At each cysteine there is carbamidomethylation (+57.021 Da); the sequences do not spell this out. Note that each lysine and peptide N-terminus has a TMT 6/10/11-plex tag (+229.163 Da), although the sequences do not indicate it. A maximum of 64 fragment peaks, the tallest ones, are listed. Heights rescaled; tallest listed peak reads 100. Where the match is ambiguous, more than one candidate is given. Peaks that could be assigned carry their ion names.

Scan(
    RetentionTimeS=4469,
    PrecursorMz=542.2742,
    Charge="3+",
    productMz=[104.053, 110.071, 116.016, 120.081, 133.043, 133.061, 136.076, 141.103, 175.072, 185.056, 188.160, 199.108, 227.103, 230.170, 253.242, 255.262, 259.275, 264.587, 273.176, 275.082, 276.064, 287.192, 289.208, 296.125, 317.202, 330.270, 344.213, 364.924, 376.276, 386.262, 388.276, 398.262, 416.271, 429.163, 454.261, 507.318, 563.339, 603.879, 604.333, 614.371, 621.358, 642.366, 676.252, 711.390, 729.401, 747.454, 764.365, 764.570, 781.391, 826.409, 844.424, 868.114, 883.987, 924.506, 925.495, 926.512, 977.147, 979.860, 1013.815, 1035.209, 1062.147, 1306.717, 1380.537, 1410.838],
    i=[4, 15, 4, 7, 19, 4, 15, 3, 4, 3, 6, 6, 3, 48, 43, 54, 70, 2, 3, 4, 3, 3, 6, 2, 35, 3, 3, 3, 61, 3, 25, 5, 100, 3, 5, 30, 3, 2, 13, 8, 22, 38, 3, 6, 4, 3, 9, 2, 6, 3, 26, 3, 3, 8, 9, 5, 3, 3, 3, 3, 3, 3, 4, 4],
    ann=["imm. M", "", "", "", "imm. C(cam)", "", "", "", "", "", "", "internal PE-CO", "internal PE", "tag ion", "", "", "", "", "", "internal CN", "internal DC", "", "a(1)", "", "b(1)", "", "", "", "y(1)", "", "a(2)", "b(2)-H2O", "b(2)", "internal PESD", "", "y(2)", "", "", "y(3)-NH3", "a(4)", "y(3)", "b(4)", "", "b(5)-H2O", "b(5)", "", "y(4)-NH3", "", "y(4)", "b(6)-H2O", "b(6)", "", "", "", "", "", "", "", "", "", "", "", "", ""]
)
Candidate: SVPESDCNMK (firm)
Modifications: only the fixed ones
Intensity explained: 60%
Protein: WSC domain-containing protein (AM593_09035, A0A3L5TS35)
Protein's organism: Mytilus galloprovincialis
Observed mass: 1623.801 Da

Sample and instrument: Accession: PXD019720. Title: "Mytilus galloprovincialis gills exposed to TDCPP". The sample was sourced from Mytilus galloprovincialis. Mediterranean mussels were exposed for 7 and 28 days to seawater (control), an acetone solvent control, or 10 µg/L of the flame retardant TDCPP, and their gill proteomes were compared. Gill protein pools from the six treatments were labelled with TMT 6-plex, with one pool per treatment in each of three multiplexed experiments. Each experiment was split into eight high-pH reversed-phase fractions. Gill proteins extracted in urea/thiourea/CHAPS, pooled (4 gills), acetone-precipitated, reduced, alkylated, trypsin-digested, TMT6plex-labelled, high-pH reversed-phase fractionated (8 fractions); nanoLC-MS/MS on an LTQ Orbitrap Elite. Conditions of this sample: run type: fraction series; material: gills; mixed conditions: control, solvent control (acetone) and TDCPP 10 µg/L at 7 and 28 days; extract: high pH reversed-phase peptide fraction; fraction: fraction 3. Peptides were produced with trypsin as the protease. Run on LTQ Orbitrap Elite.